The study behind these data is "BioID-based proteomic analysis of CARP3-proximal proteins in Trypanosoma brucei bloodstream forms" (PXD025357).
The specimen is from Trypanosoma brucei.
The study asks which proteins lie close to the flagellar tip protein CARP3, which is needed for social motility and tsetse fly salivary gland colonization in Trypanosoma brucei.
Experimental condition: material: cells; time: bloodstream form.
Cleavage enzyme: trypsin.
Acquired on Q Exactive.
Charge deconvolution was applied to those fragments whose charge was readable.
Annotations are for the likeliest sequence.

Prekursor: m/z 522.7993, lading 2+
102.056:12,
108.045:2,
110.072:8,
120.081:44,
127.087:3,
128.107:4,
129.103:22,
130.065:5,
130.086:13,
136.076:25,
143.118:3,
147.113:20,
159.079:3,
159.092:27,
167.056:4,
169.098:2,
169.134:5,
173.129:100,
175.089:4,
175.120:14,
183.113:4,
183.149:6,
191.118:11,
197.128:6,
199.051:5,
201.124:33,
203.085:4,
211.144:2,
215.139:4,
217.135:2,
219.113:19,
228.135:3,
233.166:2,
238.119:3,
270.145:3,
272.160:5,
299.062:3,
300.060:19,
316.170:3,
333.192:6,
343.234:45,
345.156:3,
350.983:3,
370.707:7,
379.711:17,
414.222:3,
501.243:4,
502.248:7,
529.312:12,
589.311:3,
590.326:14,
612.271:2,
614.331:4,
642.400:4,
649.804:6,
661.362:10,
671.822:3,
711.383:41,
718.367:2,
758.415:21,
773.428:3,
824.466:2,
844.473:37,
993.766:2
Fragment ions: 129.10 = y1-H2O, 130.09 = y1-NH3, 147.11 = y1, 159.09 = imm W, 169.13 = internal-PV-CO, 173.13 = a2, 175.09 = internal-AM-CO, 183.11 = b2-H2O, 197.13 = internal-PV, 201.12 = b2, 203.09 = internal-AM, 272.16 = b3, 316.17 = internal-IAM, 343.23 = y3, 414.22 = y7-NH3++, 502.25 = internal-AMIW, 529.31 = y4, 642.40 = y5, 773.43 = y6, 844.47 = y7
First choice: SIAMIWPVK [high, 99%]
Modified residues: none; Formula: C50H81N11O11S; Intensity explained: 50%; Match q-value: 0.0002; Species: Trypanosoma brucei; Neutral mass: 1043.584 Da; Residues the ladder does not order: S1-I2, P7-V8